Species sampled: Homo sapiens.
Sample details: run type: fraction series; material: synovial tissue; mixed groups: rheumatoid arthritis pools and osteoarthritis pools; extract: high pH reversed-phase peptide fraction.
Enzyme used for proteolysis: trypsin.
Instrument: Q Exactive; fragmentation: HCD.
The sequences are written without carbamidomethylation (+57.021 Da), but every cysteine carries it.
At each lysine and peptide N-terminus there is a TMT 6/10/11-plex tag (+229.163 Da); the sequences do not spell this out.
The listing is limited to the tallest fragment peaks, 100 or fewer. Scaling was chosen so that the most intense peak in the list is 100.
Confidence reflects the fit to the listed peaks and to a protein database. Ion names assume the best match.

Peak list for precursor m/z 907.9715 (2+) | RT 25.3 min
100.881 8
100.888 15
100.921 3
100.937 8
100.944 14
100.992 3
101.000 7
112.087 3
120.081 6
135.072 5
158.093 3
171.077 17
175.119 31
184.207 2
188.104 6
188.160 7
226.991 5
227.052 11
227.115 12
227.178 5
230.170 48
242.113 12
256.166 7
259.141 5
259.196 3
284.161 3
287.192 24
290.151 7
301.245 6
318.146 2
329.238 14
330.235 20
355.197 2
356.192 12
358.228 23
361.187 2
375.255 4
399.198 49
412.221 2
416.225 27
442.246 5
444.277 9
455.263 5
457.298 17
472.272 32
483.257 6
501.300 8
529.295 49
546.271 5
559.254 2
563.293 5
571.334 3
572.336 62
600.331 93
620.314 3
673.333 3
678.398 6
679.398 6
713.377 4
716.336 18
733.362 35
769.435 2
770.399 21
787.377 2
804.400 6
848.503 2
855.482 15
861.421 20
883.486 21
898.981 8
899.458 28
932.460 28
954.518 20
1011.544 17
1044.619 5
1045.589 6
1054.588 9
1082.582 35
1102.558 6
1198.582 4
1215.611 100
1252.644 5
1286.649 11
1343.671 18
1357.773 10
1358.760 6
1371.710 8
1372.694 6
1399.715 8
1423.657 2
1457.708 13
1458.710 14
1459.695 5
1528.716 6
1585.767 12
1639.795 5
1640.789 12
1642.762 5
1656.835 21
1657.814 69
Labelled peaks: 112.087 [imm. R-NH3]; 120.081 [imm. F]; 158.093 [y1-NH3]; 171.077 [int P[+15.9949]G]; 175.119 [y1]; 230.170 [intact tag]; 242.113 [int GAP[+15.9949]]; 259.196 [a1]; 284.161 [int P[+15.9949]GI]; 287.192 [b1]; 318.146 [int P[+15.9949]GF]; 330.235 [a2]; 355.197 [int AP[+15.9949]GI]; 358.228 [b2]; 399.198 [y4-NH3]; 412.221 [int P[+15.9949]GIAG]; 416.225 [y4]; 444.277 [a3]; 472.272 [b3]; 483.257 [int P[+15.9949]GIAGA]; 501.300 [a4]; 529.295 [b4]; 546.271 [y5-NH3]; 559.254 [int P[+15.9949]GFP[+15.9949]GA]; 563.293 [y5]; 572.336 [a5]; 600.331 [b5]; 620.314 [y6]; 713.377 [b6]; 716.336 [y7-NH3]; 733.362 [y7]; 770.399 [b7]; 787.377 [y8-NH3]; 804.400 [y8]; 855.482 [a8]; 861.421 [y9]; 883.486 [b8]; 899.458 [prec-NH3²⁺]; 932.460 [y10]; 954.518 [b9]; 1011.544 [b10]; 1054.588 [a11]; 1082.582 [b11]; 1102.558 [y12]; 1198.582 [y13-NH3]; 1215.611 [y13]; 1252.644 [b13]; 1286.649 [y14]; 1343.671 [y15]; 1399.715 [b14]; 1457.708 [y16]; 1458.710 [y16 iso1]
Top hit: GANGAP[+15.9949]GIAGAP[+15.9949]GFP[+15.9949]GAR
Estimated confidence: 0.75
Measured neutral mass: 1813.928 Da